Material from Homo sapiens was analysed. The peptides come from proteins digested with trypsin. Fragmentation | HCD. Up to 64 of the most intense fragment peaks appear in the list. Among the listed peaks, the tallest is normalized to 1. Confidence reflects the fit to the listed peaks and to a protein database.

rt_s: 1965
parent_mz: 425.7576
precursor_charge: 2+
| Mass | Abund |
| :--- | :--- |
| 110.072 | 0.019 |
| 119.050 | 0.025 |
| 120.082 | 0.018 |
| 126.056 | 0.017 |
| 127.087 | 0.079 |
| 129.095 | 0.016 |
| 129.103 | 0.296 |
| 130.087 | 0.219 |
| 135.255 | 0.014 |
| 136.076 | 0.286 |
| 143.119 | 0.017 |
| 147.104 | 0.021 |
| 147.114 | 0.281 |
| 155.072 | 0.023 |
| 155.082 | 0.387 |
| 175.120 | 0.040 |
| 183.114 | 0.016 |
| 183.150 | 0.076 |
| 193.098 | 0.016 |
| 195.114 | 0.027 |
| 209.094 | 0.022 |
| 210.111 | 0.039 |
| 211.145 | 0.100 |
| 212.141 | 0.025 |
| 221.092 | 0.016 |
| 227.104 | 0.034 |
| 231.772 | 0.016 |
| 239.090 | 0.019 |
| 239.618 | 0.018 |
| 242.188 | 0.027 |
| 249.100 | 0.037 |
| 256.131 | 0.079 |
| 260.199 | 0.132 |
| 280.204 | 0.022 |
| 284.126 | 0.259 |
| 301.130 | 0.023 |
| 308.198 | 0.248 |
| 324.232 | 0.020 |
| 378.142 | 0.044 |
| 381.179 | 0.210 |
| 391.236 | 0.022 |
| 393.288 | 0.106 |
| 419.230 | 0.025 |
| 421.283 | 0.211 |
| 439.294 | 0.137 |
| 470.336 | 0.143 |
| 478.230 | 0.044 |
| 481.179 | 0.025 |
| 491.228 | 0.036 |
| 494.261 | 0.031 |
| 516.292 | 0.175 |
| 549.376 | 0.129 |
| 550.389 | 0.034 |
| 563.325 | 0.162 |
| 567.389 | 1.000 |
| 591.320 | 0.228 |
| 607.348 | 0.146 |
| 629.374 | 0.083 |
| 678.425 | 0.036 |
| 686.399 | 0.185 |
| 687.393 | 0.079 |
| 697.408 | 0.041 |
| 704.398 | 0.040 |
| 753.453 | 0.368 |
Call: PGEPPLIK, probability 99%
Calculated mass: 849.4960 Da
Precursor mass error: +5.5 ppm
Share of listed intensity explained: 70%
Bonds covered: 7 of 7
Protein match: Cytochrome P450 7B1 (CYP7B1, O75881)
Position in protein: 43-50
Order not shown by the fragments: none
Ions assigned: 147.114 (y1) | 260.199 (y2) | 470.336 (y4) | 567.389 (y5) | 753.453 (y7) | 155.082 (b2) | 284.126 (b3) | 381.179 (b4) | 478.230 (b5) | 591.320 (b6) | 704.398 (b7) | 129.103 (y1-H2O) | 130.087 (y1-NH3) | 242.188 (y2-H2O) | 678.425 (y6-H2O) | 127.087 (a2) | 256.131 (a3) | 563.325 (a6) | 183.150 (int. PL-CO) | 195.114 (int. PP) | 209.094 (int. EP-H2O) | 211.145 (int. PL) | 227.104 (int. EP) | 308.198 (int. PPL) | 324.232 (int. PLI) | 421.283 (int. PPLI)